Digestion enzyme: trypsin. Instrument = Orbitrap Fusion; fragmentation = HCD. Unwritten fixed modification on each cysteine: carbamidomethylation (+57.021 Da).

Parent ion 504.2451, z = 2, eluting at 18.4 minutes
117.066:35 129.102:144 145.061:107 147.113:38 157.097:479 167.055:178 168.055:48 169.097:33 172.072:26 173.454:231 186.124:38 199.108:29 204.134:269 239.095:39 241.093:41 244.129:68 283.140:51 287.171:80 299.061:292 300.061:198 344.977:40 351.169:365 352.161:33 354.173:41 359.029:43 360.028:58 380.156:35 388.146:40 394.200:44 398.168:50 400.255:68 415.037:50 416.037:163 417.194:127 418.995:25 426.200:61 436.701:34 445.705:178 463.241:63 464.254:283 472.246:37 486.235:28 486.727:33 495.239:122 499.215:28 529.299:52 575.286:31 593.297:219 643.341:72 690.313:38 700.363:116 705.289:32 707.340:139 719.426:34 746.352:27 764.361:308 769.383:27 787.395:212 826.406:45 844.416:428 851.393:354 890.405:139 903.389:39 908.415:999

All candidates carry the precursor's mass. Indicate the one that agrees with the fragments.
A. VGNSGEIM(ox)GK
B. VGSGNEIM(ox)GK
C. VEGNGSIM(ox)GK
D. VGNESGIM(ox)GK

Option: B; peptide: VGSGNEIM(ox)GK. Number of matched b and y ions: 9 for A, 13 for B, 5 for C and 8 for D.

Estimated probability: 99%
Assigned peaks: 117.066 (int(GS-CO)), 129.102 (a2), 145.061 (int(GS)), 147.113 (y1), 157.097 (b2), 172.072 (int(GN)), 186.124 (y2-H2O), 204.134 (y2), 244.129 (b3), 283.140 (b4-H2O), 287.171 (y3-CH4SO), 351.169 (y3), 354.173 (y6(2+)), 388.146 (int(SGNE)), 394.200 (y8-CH4SO(2+)), 398.168 (b5-NH3), 400.255 (y4-CH4SO), 417.194 (y8-H2O(2+)), 426.200 (y8(2+)), 445.705 (y9-H2O(2+)), 464.254 (y4), 472.246 (precursor-CH4SO(2+)), 495.239 (precursor-H2O(2+)), 529.299 (y5-CH4SO), 575.286 (y5-H2O), 593.297 (y5), 643.341 (y6-CH4SO), 690.313 (y6-NH3), 700.363 (y7-CH4SO), 707.340 (y6), 746.352 (y7-H2O), 764.361 (y7), 787.395 (y8-CH4SO), 844.416 (y9-CH4SO), 851.393 (y8), 890.405 (y9-H2O), 908.415 (y9)